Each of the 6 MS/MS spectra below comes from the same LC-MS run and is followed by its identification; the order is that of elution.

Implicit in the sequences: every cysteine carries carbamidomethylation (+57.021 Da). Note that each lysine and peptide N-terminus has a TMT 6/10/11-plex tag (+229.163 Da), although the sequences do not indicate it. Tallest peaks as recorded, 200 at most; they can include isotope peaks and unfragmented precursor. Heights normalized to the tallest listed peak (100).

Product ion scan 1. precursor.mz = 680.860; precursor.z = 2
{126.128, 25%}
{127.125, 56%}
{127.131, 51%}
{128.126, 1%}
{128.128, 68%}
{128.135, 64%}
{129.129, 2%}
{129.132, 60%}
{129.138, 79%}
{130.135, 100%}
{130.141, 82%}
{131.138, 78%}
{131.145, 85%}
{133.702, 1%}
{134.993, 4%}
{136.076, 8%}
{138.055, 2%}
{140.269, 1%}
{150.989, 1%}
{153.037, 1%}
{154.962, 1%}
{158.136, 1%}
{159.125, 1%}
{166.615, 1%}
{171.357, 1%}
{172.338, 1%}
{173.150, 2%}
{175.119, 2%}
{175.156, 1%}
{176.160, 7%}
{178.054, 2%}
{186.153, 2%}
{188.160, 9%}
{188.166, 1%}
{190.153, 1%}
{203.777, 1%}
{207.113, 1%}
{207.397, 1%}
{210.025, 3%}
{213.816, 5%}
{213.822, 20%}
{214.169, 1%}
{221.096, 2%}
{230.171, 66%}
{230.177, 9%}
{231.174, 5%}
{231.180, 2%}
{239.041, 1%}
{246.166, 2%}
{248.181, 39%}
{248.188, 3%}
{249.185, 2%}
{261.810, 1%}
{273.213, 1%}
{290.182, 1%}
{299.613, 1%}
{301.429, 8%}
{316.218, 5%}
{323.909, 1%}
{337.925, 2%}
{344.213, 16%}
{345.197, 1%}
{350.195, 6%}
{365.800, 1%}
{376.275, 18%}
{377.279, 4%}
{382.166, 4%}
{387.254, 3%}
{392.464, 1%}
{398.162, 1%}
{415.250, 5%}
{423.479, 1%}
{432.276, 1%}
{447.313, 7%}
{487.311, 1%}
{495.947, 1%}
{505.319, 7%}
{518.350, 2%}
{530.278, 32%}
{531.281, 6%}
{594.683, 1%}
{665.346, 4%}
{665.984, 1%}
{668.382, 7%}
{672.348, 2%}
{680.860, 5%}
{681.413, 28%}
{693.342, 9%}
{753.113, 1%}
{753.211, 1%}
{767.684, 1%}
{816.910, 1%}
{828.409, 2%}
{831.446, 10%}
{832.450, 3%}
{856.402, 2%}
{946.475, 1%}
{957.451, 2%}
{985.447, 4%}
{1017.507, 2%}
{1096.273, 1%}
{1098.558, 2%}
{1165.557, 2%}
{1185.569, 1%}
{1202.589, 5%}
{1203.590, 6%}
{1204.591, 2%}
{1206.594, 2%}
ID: NADYYEK (prob. 0.99)
Mods: only the fixed ones
Intensity explained: 81%
Bonds covered: 6 of 6
Order not fixed by the main ion series: none
Ion assignments: 126.128 tag reporter, 127.125 tag reporter, 127.131 tag reporter, 128.126 tag reporter, 128.128 tag reporter, 128.135 tag reporter, 129.129 tag reporter, 129.132 tag reporter, 129.138 tag reporter, 130.135 tag reporter, 130.141 tag reporter, 131.138 tag reporter, 131.145 tag reporter, 136.076 immonium Y, 230.171 whole tag, 231.174 whole tag isotope, 316.218 a1, 344.213 b1, 376.275 y1, 377.279 y1 isotope, 387.254 a2, 415.250 b2, 487.311 y2-H2O, 505.319 y2, 530.278 b3, 531.281 b3 isotope, 665.346 a4, 668.382 y3, 672.348 precursor-NH3++, 680.860 precursor++, 693.342 b4, 828.409 a5, 831.446 y4, 832.450 y4 isotope, 856.402 b5, 946.475 y5, 957.451 a6, 985.447 b6, 1017.507 y6

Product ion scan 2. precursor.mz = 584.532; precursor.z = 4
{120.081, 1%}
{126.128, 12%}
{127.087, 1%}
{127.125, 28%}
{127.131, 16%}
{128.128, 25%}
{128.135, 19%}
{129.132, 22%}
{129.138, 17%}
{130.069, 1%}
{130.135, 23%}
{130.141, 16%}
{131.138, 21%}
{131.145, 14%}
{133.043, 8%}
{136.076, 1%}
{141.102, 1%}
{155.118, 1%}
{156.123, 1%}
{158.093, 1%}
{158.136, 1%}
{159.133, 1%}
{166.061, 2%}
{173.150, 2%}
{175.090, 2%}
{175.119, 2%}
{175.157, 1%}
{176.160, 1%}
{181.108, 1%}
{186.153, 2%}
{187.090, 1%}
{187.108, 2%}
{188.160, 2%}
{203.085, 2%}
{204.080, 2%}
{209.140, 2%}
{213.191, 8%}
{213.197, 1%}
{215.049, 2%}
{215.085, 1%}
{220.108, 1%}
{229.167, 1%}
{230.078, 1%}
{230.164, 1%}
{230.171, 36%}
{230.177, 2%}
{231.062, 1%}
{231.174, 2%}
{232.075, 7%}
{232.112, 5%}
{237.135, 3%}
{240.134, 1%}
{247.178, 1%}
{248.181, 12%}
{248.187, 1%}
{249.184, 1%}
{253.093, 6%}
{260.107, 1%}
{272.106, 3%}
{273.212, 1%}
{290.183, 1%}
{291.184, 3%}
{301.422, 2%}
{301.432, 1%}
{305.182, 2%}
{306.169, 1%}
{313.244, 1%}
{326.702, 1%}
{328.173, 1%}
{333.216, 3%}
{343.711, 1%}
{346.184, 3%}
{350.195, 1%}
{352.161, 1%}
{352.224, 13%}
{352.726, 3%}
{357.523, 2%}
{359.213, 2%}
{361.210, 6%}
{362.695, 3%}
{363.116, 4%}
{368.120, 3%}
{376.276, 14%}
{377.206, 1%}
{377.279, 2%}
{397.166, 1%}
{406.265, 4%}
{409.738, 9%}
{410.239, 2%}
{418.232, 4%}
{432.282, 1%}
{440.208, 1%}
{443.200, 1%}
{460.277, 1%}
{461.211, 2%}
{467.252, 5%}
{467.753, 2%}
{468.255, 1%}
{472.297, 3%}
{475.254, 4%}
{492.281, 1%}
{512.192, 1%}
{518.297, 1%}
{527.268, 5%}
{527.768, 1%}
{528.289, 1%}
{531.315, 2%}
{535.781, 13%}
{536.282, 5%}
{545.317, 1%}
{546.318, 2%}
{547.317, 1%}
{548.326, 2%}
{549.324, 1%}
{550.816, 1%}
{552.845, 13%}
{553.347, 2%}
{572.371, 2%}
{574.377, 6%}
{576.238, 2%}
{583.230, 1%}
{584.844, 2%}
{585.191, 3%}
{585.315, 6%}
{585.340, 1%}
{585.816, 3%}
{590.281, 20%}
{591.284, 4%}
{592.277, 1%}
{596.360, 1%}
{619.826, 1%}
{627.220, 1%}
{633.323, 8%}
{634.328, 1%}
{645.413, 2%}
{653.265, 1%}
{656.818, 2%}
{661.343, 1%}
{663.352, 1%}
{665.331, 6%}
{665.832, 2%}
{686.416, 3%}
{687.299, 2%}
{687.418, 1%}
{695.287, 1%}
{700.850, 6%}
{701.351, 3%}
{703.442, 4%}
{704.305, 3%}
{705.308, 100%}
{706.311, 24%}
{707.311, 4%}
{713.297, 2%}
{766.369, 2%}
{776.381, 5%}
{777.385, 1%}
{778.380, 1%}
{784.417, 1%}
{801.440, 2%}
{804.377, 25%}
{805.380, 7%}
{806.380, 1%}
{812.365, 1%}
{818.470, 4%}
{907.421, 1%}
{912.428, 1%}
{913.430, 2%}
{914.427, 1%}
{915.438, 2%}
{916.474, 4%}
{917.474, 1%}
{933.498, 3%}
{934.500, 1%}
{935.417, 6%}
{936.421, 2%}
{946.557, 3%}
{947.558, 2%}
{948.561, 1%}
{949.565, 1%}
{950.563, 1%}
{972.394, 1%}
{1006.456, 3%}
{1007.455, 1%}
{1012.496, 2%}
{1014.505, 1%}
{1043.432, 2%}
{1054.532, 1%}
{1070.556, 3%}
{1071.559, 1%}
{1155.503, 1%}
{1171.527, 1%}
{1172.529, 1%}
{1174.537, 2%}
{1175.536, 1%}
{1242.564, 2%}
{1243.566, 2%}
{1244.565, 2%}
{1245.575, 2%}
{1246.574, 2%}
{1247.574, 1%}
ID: KMGGDDVMACVHDDNGR (prob. 0.90)
Mods: only the fixed ones
Intensity explained: 33%
Bonds covered: 8 of 16
Order not fixed by the main ion series: K1-M8, N15-G16
Ion assignments: 126.128 tag reporter, 127.125 tag reporter, 127.131 tag reporter, 128.128 tag reporter, 128.135 tag reporter, 129.132 tag reporter, 129.138 tag reporter, 130.135 tag reporter, 130.141 tag reporter, 131.138 tag reporter, 131.145 tag reporter, 133.043 immonium C(cam), 158.093 y1-NH3, 175.119 y1, 230.171 whole tag, 231.174 whole tag isotope, 328.173 y3-H2O, 346.184 y3, 443.200 y4-H2O, 461.211 y4, 576.238 y5, 695.287 y6-H2O, 713.297 y6, 812.365 y7, 972.394 y8, 1043.432 y9

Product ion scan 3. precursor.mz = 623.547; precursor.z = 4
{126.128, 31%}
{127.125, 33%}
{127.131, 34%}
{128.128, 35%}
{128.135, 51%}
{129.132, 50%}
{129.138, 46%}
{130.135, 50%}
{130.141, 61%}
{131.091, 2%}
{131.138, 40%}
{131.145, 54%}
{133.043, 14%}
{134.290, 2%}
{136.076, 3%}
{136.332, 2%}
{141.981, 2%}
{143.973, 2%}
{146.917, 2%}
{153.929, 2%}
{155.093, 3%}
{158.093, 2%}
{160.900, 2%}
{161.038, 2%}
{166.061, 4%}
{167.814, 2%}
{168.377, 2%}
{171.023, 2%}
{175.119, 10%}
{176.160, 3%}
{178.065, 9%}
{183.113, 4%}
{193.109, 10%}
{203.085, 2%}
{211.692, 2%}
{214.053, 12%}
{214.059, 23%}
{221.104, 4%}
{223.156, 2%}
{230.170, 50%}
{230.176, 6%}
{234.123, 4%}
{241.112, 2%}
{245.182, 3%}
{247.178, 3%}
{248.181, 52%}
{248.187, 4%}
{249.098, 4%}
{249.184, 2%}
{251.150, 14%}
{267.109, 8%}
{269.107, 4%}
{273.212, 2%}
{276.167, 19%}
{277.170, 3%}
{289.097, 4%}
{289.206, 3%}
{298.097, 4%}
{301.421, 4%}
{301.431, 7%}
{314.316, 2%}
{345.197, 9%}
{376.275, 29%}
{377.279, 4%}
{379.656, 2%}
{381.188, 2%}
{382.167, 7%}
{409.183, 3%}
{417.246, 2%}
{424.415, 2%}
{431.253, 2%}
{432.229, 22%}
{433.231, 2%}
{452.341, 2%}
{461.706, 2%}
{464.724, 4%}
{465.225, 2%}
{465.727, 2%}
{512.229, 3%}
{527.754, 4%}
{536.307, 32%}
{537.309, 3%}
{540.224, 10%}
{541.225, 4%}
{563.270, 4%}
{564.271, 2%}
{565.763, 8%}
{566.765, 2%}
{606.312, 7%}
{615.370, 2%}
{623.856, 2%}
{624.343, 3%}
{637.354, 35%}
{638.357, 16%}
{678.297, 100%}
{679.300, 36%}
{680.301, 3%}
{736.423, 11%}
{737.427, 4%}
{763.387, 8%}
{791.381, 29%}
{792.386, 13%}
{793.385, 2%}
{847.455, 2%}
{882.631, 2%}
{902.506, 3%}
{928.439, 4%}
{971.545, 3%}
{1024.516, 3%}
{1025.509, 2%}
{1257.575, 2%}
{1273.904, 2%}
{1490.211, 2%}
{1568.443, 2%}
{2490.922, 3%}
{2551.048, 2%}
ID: SDMDIHMAAEHCQVTCK (prob. 0.98)
Mods: only the fixed ones
Intensity explained: 76%
Bonds covered: 11 of 16
Order not fixed by the main ion series: S1-D2, M7-A8, A9-H11, C12-Q13
Ion assignments: 126.128 tag reporter, 127.125 tag reporter, 127.131 tag reporter, 128.128 tag reporter, 128.135 tag reporter, 129.132 tag reporter, 129.138 tag reporter, 130.135 tag reporter, 130.141 tag reporter, 131.138 tag reporter, 131.145 tag reporter, 133.043 immonium C(cam), 203.085 internal MA, 223.156 internal IH-CO, 230.170 whole tag, 241.112 internal HM-CO, 249.098 internal EH-H2O, 251.150 internal IH, 267.109 internal EH, 269.107 internal HM, 289.097 internal CQ, 289.206 a1, 298.097 internal HC, 376.275 y1, 377.279 y1 isotope, 409.183 internal AAEH, 432.229 b2, 433.231 b2 isotope, 464.724 b6++, 465.225 b6++ isotope, 465.727 b6++ 2nd isotope, 536.307 y2, 537.309 y2 isotope, 563.270 b3, 564.271 b3 isotope, 565.763 b8++, 637.354 y3, 638.357 y3 isotope, 678.297 b4, 679.300 b4 isotope, 680.301 b4 2nd isotope, 736.423 y4, 737.427 y4 isotope, 763.387 a5, 791.381 b5, 792.386 b5 isotope, 793.385 b5 2nd isotope, 847.455 y5-NH3, 928.439 b6, 1024.516 y6

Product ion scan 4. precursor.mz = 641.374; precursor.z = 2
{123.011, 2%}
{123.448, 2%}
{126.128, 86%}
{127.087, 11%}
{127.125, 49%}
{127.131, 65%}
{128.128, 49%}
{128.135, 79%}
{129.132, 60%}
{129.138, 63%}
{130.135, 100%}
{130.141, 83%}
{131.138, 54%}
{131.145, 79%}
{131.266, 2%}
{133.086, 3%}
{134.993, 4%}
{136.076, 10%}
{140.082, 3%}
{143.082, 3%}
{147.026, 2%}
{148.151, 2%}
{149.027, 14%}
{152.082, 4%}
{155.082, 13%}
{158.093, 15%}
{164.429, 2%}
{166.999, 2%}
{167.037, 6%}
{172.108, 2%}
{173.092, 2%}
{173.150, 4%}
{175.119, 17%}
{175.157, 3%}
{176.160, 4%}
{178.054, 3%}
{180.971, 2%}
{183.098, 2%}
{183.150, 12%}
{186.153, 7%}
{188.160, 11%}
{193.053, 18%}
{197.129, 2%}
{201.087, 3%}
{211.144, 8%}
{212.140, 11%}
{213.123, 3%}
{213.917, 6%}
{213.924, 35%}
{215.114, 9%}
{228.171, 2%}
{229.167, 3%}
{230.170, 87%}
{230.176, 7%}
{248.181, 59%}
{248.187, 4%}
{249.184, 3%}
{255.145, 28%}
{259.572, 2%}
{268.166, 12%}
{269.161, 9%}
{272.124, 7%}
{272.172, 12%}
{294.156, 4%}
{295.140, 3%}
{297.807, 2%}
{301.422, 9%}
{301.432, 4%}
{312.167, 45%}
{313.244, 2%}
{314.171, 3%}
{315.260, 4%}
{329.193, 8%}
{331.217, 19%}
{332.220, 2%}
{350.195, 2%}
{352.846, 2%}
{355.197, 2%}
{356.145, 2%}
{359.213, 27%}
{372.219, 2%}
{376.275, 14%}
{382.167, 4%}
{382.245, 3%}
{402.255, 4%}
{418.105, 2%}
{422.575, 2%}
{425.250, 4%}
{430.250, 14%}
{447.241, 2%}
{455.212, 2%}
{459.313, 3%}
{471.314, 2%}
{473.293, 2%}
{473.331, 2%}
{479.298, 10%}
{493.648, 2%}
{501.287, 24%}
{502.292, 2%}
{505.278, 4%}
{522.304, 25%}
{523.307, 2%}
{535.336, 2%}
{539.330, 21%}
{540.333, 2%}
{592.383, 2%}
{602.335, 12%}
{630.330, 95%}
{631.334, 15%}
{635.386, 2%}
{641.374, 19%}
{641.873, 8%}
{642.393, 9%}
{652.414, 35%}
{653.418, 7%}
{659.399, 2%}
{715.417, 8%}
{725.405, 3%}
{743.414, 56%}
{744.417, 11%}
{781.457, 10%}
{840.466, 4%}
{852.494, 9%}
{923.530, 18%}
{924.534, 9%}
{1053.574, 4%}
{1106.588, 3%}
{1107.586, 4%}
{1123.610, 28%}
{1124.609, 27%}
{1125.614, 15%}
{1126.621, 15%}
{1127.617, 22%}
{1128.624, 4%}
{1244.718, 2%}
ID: EAAELPLGPR (prob. 0.99)
Mods: only the fixed ones
Intensity explained: 75%
Bonds covered: 9 of 9
Order not fixed by the main ion series: none
Ion assignments: 126.128 tag reporter, 127.087 internal GP-CO, 127.125 tag reporter, 127.131 tag reporter, 128.128 tag reporter, 128.135 tag reporter, 129.132 tag reporter, 129.138 tag reporter, 130.135 tag reporter, 130.141 tag reporter, 131.138 tag reporter, 131.145 tag reporter, 143.082 internal AA, 155.082 internal GP, 158.093 y1-NH3, 173.092 internal AE-CO, 175.119 y1, 183.150 internal LP-CO, 201.087 internal AE, 211.144 internal LP, 230.170 whole tag, 255.145 y2-NH3, 268.166 internal PLG, 272.124 internal AAE, 272.172 y2, 312.167 y3-NH3, 314.171 internal AEL, 329.193 y3, 331.217 a1, 332.220 a1 isotope, 359.213 b1, 402.255 a2, 425.250 y4-NH3, 430.250 b2, 473.293 a3, 501.287 b3, 502.292 b3 isotope, 522.304 y5-NH3, 523.307 y5-NH3 isotope, 539.330 y5, 540.333 y5 isotope, 602.335 a4, 630.330 b4, 631.334 b4 isotope, 635.386 y6-NH3, 641.374 precursor++, 641.873 precursor++ isotope, 652.414 y6, 653.418 y6 isotope, 715.417 a5, 725.405 b5-H2O, 743.414 b5, 744.417 b5 isotope, 781.457 y7, 840.466 b6, 852.494 y8, 923.530 y9, 924.534 y9 isotope

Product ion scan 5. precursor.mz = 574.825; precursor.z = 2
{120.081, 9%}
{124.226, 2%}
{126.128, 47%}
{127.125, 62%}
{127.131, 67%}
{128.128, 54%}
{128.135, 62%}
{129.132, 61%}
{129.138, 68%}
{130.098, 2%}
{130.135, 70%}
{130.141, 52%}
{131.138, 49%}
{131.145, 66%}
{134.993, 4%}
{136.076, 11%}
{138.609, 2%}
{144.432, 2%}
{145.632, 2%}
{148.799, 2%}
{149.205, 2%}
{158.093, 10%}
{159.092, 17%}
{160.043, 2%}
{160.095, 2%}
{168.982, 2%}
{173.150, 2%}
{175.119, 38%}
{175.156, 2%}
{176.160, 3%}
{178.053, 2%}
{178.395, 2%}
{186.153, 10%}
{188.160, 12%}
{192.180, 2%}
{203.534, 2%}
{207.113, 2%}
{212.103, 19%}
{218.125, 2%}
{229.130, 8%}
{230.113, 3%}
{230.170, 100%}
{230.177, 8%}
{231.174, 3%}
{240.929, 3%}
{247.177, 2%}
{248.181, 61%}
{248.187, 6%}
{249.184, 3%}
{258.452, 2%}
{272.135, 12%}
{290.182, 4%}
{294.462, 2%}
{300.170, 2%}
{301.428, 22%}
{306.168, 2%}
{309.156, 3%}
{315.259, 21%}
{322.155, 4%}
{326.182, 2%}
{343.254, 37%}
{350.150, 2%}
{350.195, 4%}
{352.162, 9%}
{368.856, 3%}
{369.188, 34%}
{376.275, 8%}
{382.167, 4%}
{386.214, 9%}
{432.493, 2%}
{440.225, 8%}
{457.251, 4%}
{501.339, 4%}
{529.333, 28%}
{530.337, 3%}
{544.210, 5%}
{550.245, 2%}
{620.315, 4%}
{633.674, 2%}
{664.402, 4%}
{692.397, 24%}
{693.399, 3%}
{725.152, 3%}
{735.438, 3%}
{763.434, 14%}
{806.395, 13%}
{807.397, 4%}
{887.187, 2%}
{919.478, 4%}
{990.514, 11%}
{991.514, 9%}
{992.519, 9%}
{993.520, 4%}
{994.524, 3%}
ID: LWYAPNR (prob. 0.95)
Mods: only the fixed ones
Intensity explained: 80%
Bonds covered: 5 of 6
Order not fixed by the main ion series: P5-N6
Ion assignments: 126.128 tag reporter, 127.125 tag reporter, 127.131 tag reporter, 128.128 tag reporter, 128.135 tag reporter, 129.132 tag reporter, 129.138 tag reporter, 130.135 tag reporter, 130.141 tag reporter, 131.138 tag reporter, 131.145 tag reporter, 136.076 immonium Y, 158.093 y1-NH3, 159.092 immonium W, 160.095 immonium W isotope, 175.119 y1, 212.103 internal PN, 229.130 y4++, 230.170 whole tag, 231.174 whole tag isotope, 272.135 y2-NH3, 315.259 a1, 322.155 internal WY-CO, 343.254 b1, 350.150 internal WY, 369.188 y3-NH3, 386.214 y3, 440.225 y4-NH3, 457.251 y4, 501.339 a2, 529.333 b2, 530.337 b2 isotope, 620.315 y5, 664.402 a3, 692.397 b3, 693.399 b3 isotope, 735.438 a4, 763.434 b4, 806.395 y6, 807.397 y6 isotope

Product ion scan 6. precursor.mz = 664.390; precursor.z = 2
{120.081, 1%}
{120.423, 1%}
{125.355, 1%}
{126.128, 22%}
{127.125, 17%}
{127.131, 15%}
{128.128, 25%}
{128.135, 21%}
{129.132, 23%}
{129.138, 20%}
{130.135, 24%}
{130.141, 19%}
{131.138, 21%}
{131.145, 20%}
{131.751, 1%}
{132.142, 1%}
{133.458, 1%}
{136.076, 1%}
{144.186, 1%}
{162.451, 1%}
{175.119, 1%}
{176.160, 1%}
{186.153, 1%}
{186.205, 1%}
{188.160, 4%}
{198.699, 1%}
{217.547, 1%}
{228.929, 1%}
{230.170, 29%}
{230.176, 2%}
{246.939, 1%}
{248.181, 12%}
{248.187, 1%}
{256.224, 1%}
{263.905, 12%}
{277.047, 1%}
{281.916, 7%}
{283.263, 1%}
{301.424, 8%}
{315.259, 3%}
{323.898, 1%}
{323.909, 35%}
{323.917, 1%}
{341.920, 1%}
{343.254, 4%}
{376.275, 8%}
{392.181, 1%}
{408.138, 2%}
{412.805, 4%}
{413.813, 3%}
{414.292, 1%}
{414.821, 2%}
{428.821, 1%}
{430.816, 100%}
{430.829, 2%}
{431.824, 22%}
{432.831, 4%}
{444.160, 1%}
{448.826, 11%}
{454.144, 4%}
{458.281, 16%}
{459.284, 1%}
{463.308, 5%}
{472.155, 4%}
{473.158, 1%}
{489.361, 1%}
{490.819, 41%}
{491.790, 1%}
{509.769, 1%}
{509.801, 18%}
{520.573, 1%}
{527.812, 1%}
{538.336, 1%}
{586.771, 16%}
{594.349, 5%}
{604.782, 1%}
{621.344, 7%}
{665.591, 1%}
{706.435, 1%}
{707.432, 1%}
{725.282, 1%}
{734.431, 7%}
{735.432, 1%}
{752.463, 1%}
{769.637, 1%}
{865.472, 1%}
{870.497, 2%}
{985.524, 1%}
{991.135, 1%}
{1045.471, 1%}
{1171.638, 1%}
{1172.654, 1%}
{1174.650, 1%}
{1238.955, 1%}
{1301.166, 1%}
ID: LDYLMSK (prob. 0.90)
Mods: only the fixed ones
Intensity explained: 47%
Bonds covered: 6 of 6
Order not fixed by the main ion series: none
Ion assignments: 126.128 tag reporter, 127.125 tag reporter, 127.131 tag reporter, 128.128 tag reporter, 128.135 tag reporter, 129.132 tag reporter, 129.138 tag reporter, 130.135 tag reporter, 130.141 tag reporter, 131.138 tag reporter, 131.145 tag reporter, 132.142 tag reporter isotope, 136.076 immonium Y, 230.170 whole tag, 315.259 a1, 343.254 b1, 376.275 y1, 458.281 b2, 459.284 b2 isotope, 463.308 y2, 594.349 y3, 621.344 b3, 706.435 a4, 734.431 b4, 735.432 b4 isotope, 865.472 b5, 870.497 y5, 985.524 y6

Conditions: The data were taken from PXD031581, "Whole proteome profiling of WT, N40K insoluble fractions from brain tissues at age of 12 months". The sample was prepared from Mus musculus. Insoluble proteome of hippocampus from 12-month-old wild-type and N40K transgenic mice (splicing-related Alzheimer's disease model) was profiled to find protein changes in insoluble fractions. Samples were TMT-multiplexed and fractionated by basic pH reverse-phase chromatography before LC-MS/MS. Conditions of this sample: run type: fraction series; material: hippocampus; time: 12 months of age; extract: RIPA-insoluble fraction (8 M urea, 2% SDS); tmt mix: wild type and N40K transgenic; fraction: 32. Proteins were cut into peptides with trypsin. Tandem mass spectra were obtained on Q Exactive HF by means of HCD fragmentation.